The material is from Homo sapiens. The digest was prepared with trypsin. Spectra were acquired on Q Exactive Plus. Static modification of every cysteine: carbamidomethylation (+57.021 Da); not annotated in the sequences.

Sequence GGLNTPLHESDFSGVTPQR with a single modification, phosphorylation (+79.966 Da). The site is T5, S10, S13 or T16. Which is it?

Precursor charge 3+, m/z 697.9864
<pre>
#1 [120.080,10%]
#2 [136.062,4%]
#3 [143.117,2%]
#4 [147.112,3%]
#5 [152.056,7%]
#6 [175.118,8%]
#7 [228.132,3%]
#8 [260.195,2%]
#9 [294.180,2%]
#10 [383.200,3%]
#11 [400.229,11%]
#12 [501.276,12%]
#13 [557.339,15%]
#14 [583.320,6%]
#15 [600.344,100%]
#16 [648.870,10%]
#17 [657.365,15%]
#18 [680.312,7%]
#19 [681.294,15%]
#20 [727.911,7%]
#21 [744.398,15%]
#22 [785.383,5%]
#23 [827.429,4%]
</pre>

The modified site is T5, giving GGLNT[+79.9663]PLHESDFSGVTPQR. The assignment to T5 agrees with y12²⁺ at 680.312 and y14²⁺ at 785.383, while the assignment to S10 does not. Putting the modification on T5 matches y12²⁺ at 680.312, y7 at 744.398 and y14²⁺ at 785.383; putting it on S13 does not. y5 at 600.344, y6 at 657.365 and y7 at 744.398 will fit T5 but will not fit T16.

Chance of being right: 0.99
Explained peaks: 120.080 imm(F), 175.118 y1, 228.132 b3, 383.200 y3-NH3, 400.229 y3, 501.276 y4, 583.320 y5-NH3, 600.344 y5, 657.365 y6, 680.312 y12²⁺, 744.398 y7, 785.383 y14²⁺